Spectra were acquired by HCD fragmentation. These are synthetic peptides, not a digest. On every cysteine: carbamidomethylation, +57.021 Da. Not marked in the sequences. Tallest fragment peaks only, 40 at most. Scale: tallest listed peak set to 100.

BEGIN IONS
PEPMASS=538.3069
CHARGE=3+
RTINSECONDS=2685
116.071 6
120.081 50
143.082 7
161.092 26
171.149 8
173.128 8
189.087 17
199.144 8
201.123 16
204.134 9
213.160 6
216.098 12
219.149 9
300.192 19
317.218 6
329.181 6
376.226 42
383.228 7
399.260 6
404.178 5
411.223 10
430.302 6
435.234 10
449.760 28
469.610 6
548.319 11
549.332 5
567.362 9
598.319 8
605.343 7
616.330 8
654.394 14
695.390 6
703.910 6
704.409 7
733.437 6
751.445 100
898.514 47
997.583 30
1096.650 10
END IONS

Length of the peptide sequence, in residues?
Residues: 15.

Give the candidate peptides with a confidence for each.
TSQSLVVFPSHLLGK - very strong, 99%

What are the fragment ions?
y2 204.13
y3 317.22
y4 430.30
y5 567.36
y6 654.39
y7 751.45
y7^2 376.23
y8 898.51
y8^2 449.76
y9 997.58
y10 1096.65
b2 189.09
b4 404.18
b6 616.33
y3-NH3 300.19
y7-H2O 733.44
y13-H2O^2 703.91
y13-NH3^2 704.41
b6-H2O 598.32
a2 161.09
internal VV-CO 171.15
internal SL-CO 173.13
internal VV 199.14
internal SL 201.12
internal LV 213.16
internal SQ 216.10
internal QSL 329.18
internal SLVV 399.26
internal PSHL 435.23
internal PSHLL 548.32
internal PSHLLG 605.34
Imm-F 120.08

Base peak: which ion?
For m/z 751.445, the assignment is y7: the last 7 residues (PSHLLGK), charge 1+.